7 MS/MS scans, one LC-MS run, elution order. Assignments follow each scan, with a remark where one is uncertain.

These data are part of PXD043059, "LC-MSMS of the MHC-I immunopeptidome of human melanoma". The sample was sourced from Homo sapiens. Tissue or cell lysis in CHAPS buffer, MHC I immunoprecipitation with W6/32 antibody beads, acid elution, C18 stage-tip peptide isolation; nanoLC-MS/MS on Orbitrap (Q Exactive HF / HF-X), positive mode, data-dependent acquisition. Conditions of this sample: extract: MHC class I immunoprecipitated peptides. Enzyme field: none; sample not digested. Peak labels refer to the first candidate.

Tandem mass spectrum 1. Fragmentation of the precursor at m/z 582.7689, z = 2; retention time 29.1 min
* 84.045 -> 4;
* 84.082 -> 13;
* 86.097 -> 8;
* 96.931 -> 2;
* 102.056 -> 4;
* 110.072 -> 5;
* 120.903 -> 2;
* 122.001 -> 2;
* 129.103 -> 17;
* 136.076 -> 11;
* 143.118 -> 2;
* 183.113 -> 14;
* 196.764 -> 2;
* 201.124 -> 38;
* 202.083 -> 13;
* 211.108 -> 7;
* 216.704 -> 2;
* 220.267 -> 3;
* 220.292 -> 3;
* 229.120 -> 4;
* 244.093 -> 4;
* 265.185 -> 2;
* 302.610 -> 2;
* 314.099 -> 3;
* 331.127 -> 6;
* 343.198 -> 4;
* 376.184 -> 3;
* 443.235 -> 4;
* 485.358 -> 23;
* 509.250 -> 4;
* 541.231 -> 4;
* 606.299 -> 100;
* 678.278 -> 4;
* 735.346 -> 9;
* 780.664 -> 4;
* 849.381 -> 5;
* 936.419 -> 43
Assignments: none made
Sequences that fit: not identified

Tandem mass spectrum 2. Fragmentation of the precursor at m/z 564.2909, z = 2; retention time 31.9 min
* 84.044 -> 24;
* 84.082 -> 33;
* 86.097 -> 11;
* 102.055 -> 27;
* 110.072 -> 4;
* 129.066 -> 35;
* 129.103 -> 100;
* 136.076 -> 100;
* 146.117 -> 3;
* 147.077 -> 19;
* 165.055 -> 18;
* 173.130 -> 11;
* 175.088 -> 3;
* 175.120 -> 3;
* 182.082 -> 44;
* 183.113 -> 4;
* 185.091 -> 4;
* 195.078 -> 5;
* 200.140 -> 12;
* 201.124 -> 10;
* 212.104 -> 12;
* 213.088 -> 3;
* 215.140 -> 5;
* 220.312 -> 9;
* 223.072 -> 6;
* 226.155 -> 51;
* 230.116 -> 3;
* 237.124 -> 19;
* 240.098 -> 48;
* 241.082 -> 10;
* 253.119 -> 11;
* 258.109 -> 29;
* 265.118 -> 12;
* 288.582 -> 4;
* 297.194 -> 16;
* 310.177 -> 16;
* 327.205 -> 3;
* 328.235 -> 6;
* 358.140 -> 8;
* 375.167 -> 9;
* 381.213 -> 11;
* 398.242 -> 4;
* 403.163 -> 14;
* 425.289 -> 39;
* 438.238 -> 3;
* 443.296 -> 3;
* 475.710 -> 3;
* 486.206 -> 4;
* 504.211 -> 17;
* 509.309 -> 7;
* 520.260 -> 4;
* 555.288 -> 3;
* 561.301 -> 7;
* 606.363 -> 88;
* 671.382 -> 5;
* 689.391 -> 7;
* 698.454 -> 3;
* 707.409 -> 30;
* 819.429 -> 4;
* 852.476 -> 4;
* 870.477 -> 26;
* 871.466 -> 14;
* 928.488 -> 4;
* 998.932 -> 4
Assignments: y1 +Y = 182.08, y2 +K = 310.18, y3 +A = 381.21, y4 +K = 509.31, y5 +P = 606.36, y6 +T = 707.41, y7 +Y = 870.48, b2 +EQ = 258.11, b2-H2O = 240.10, b2-NH3 = 241.08, b3-H2O = 403.16, b4-H2O = 504.21, b8-H2O = 928.49, a1 = 102.06, a2 = 230.12, p-H2O^2 = 555.29, internal KA = 200.14, internal PK = 226.16, internal YT-CO = 237.12, internal YT = 265.12, internal PKA = 297.19, internal TPK = 327.21, internal KAK = 328.24, internal TPKA = 398.24, internal PKAK = 425.29, E-H2O immonium = 84.04, K-NH3 immonium = 84.08, Y immonium = 136.08
Sequences that fit:
  EQYTPKAKY: almost certain

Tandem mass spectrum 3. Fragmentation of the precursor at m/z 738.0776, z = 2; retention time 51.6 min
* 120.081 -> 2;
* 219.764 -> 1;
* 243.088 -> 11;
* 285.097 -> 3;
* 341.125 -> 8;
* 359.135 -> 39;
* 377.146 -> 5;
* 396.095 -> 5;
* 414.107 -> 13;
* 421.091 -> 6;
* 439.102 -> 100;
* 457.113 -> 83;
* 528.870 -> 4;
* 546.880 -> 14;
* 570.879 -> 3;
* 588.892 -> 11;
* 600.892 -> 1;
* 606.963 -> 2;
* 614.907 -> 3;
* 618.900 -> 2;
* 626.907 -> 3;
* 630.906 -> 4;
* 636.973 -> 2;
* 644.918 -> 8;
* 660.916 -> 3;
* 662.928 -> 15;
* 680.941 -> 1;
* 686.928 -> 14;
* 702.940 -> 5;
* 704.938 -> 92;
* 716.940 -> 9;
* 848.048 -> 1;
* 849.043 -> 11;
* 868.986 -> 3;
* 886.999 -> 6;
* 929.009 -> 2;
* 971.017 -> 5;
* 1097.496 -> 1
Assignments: none made
Sequences that fit: unidentified

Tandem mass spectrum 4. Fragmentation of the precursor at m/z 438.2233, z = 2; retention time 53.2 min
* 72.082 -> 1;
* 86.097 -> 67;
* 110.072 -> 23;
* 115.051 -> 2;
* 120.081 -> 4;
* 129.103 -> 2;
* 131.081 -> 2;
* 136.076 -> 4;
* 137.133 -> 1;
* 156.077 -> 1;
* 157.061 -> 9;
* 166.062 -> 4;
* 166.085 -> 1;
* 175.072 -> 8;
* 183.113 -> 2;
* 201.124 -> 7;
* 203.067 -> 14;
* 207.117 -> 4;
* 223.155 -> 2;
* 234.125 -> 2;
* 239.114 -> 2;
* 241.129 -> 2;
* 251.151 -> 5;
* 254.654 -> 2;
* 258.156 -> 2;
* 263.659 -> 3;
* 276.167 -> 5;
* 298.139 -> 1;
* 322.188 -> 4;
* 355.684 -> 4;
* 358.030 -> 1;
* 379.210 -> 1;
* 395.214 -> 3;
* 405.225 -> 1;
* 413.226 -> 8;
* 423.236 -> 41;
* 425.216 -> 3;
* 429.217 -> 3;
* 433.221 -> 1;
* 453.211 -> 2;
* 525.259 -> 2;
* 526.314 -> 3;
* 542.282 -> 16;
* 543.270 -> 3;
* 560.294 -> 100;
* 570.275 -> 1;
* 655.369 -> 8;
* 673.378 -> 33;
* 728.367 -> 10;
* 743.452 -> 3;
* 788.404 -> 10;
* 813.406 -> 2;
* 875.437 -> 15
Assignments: none made
Sequences that fit: no peptide assigned

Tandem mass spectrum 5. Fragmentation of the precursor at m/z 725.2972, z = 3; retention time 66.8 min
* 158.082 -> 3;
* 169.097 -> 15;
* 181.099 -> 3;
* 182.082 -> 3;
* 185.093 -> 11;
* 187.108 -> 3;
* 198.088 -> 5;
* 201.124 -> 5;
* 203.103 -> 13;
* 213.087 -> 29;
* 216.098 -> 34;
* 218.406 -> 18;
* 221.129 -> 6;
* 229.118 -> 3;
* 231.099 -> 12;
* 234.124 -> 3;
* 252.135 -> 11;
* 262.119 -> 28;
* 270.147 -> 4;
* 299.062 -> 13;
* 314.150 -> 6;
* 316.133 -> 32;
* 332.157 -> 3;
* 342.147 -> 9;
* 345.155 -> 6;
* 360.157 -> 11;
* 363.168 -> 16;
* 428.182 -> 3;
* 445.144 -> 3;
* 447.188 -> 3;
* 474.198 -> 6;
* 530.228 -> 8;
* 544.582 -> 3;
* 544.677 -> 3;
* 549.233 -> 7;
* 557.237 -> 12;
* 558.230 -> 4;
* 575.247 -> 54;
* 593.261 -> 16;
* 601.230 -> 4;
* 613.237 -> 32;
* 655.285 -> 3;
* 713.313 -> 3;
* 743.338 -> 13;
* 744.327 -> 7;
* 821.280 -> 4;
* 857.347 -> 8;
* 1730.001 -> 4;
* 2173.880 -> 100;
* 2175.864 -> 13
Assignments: none made
Sequences that fit: unassigned

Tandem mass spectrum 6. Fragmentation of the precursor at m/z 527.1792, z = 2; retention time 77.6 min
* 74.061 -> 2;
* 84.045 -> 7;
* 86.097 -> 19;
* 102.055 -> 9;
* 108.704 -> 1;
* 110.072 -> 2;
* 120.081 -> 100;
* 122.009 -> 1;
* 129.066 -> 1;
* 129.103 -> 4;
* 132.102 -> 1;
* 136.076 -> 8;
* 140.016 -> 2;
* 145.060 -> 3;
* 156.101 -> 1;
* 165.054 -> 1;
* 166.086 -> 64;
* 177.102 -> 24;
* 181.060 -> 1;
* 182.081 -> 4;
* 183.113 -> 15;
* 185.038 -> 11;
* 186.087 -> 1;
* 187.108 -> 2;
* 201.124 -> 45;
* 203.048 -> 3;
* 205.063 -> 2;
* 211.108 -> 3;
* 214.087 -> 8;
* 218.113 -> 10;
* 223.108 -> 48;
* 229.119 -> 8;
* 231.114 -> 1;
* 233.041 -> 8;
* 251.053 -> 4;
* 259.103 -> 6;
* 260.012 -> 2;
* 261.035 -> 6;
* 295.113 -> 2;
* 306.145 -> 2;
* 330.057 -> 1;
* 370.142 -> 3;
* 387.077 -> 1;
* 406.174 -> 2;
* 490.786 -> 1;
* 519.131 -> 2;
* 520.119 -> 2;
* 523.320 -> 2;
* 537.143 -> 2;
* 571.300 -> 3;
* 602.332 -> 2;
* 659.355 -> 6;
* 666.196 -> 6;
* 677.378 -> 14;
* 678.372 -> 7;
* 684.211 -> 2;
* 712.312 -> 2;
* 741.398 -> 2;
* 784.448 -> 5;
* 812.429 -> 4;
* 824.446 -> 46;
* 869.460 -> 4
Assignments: none made
Sequences that fit: no reliable match

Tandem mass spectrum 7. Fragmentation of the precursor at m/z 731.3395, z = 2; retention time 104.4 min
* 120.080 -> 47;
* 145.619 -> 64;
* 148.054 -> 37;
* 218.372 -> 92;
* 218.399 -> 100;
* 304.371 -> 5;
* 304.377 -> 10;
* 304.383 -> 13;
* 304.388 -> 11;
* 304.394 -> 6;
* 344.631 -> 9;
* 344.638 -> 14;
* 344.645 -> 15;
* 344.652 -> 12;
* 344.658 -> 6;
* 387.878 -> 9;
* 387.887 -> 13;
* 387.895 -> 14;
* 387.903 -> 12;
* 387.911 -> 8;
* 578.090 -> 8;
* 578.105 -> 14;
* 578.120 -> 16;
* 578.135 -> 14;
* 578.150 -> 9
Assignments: none made
Sequences that fit: no reliable match